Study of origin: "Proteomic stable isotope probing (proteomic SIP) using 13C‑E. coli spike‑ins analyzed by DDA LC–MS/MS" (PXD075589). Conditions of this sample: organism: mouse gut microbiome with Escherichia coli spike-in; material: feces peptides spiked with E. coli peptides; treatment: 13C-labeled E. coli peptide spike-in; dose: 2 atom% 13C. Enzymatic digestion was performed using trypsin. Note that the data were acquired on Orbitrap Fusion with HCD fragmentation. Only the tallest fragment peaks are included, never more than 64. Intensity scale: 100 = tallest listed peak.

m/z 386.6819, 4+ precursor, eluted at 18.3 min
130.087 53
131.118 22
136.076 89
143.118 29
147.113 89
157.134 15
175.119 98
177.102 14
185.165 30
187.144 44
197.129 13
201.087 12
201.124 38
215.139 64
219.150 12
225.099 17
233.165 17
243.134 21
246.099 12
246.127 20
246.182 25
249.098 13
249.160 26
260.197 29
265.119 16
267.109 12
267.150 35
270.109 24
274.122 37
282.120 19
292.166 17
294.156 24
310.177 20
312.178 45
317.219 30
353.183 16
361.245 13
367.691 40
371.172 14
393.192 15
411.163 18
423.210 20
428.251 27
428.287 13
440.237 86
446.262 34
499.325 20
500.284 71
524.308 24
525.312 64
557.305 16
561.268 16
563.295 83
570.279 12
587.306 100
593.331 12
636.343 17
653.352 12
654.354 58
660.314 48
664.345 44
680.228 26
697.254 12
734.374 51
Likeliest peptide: GSHENGDIFFQHR
Certainty: 99%
Formula: C67H94N22O21
Calculated monoisotopic mass: 1542.6964 Da
Cleavages seen: 8 of 12
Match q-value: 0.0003
Precursor neutral mass: 1542.698 Da
Order not shown by the fragments: G1-H3, N5-D7
Fragment assignments: {"y1": 175.119, "b3": 282.120, "y4^2": 294.156, "y2": 312.178, "y5^2": 367.691, "b4": 411.163, "y3-NH3": 423.210, "y3": 440.237, "y4-NH3": 570.279, "y4": 587.306, "b7-NH3": 680.228, "b7": 697.254, "y5": 734.374}